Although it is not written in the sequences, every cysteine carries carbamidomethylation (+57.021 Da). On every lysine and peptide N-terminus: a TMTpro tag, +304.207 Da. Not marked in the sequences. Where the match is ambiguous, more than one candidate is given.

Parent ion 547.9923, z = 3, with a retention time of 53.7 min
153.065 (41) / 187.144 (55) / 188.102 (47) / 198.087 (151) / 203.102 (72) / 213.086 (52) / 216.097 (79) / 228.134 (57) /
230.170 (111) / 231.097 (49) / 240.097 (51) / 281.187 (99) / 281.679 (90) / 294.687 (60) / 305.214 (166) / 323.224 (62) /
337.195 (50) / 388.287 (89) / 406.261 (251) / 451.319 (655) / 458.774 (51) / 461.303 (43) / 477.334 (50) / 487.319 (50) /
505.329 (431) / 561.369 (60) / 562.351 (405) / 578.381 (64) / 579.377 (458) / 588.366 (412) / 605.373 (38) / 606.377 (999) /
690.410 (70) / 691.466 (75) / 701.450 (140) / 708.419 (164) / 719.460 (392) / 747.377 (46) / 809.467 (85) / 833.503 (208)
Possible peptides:
1) TVTINTEQK (prob. 0.99)
PTMs: only the fixed ones; Calculated mass: 1640.9594 Da; Matched intensity: 88%; Taxon: Homo sapiens; Order not shown by the fragments: none
Assignments:
* 188.102 = internal-NT-CO
* 198.087 = internal-NT-H2O
* 203.102 = internal-TE-CO
* 213.086 = internal-TE-H2O
* 216.097 = internal-NT
* 228.134 = internal-IN
* 231.097 = internal-TE
* 281.679 = y2-NH3 2+
* 305.214 = whole tag
* 406.261 = b1
* 451.319 = y1
* 477.334 = a2
* 487.319 = b2-H2O
* 505.329 = b2
* 561.369 = y2-H2O
* 562.351 = y2-NH3
* 578.381 = a3
* 579.377 = y2
* 588.366 = b3-H2O
* 606.377 = b3
* 690.410 = y3-H2O
* 691.466 = a4
* 701.450 = b4-H2O
* 708.419 = y3
* 719.460 = b4
* 809.467 = y4
* 833.503 = b5

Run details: Sample from Homo sapiens. Digestion was done with trypsin. Acquisition: HCD on Orbitrap Exploris 480.